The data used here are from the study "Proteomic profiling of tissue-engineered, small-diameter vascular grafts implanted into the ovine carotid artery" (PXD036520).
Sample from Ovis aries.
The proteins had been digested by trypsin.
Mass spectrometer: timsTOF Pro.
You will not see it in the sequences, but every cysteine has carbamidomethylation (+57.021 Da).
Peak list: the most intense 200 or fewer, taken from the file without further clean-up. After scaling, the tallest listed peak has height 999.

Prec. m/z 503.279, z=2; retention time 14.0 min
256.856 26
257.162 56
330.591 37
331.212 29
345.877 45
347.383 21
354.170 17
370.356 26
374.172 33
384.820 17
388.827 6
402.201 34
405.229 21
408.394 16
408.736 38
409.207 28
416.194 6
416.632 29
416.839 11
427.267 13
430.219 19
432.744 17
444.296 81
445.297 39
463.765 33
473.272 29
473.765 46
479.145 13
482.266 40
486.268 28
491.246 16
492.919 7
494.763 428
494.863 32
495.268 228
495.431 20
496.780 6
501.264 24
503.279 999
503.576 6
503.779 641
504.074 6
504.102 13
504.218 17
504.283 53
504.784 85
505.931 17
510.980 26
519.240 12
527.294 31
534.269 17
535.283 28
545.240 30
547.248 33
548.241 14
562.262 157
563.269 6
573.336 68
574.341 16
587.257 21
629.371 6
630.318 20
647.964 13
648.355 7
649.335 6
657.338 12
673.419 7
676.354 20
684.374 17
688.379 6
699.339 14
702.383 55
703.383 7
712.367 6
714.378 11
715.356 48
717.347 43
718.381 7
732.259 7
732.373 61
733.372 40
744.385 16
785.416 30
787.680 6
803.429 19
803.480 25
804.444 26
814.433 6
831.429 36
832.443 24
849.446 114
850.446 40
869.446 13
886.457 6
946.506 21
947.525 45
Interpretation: RFEELGVR (confident)
Modified residues: none | Calculated monoisotopic mass: 1004.5403 Da | Explained intensity: 69% | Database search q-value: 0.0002 | Order not shown by the fragments: none
Ion assignments: y3 (331.212), y4 (444.296), y5 (573.336), y6 (702.383), y7 (849.446), b4 (562.262), b6 (732.373), b7 (831.429), y2-NH3 (257.162), y4-NH3 (427.267), y6-H2O (684.374), b3-NH3 (416.194), b4-NH3 (545.240), b5-H2O (657.338), b6-NH3 (715.356), a3 (405.229), a4 (534.269), prec-NH3++ (494.763), prec++ (503.279), y4 13C (445.297), prec-NH3++ 13C (495.268), prec++ 13C (503.779), b4 13C (563.269), y5 13C (574.341), y6 13C (703.383), b6 13C (733.372), y7 13C (850.446)